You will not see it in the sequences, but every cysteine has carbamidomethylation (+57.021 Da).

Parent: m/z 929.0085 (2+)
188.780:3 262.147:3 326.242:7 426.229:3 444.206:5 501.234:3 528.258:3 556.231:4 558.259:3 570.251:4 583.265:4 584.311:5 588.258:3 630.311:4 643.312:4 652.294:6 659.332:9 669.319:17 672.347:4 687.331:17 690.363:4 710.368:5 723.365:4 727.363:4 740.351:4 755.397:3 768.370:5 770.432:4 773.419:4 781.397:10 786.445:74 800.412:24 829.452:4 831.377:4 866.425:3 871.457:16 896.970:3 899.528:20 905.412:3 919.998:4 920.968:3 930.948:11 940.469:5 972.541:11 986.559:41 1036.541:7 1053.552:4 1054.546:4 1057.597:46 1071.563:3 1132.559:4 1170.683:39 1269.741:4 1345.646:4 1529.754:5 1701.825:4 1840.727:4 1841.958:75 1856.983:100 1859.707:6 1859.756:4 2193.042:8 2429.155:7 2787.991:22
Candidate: LSQDGSVLASLPLNSLSR
Est. probability: 0.99
PTMs: none; Molecular formula: C79H137N23O28; Mass error: +1.1 ppm; Explained intensity: 47%; Bonds covered: 9 of 17; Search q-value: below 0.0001; Measured neutral mass: 1856.002 Da
Peak assignments:
262.147	y2
786.445	y7
899.528	y8
986.559	y9
1057.597	y10
1170.683	y11
1269.741	y12
444.206	b4
501.234	b5
588.258	b6
687.331	b7
800.412	b8
871.457	b9
1071.563	b11
570.251	b6-H2O
669.319	b7-H2O
940.469	b10-H2O
1053.552	b11-H2O
1054.546	b11-NH3
659.332	a7
919.998	precursor-H2O 2+

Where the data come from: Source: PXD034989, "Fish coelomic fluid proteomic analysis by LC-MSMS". Protease for the digest: trypsin. Tandem mass spectra were obtained on timsTOF Pro.